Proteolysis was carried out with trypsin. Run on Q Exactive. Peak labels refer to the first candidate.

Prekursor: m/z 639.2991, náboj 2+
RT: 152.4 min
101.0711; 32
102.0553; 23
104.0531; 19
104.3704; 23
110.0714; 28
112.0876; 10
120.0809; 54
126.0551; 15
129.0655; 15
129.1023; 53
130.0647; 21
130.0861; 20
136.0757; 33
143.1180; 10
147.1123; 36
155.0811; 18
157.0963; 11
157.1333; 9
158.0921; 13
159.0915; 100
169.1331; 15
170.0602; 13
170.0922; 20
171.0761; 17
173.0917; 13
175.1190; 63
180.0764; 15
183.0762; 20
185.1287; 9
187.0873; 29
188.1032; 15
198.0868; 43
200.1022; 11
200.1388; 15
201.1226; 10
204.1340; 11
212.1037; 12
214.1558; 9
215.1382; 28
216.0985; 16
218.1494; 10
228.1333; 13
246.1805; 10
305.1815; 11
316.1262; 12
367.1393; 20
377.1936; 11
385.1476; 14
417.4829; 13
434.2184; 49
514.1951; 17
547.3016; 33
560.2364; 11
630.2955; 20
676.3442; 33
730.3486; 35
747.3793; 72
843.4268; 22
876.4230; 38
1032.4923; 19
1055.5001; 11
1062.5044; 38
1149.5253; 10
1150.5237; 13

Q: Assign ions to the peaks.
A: y1 (175.12); y3 (377.19); y4 (434.22); y5 (547.30); y6 (676.34); y7 (747.38); y8 (876.42); y9 (1062.50); y10 (1149.53); b2 (216.10); y1-NH3 (158.09); y7-NH3 (730.35); b2-H2O (198.09); b3-NH3 (385.15); b4-NH3 (514.20); a1 (101.07); a2 (188.10); p-H2O++ (630.30); internal-GA (129.07); internal-WE (316.13); immonium E (102.06); immonium M (104.05); immonium R-NH3 (112.09); immonium W (159.09); y10 iso1 (1150.52)

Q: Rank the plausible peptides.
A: QSWEAELGAMR [0.99]

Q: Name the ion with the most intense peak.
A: It is immonium W at m/z 159.0915: the immonium ion of tryptophan.

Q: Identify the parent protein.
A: Aromatic-amino-acid transaminase TyrB (tyrB, A0ABR4RGW2), residues 305 to 315.

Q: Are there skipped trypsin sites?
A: No missed cleavages.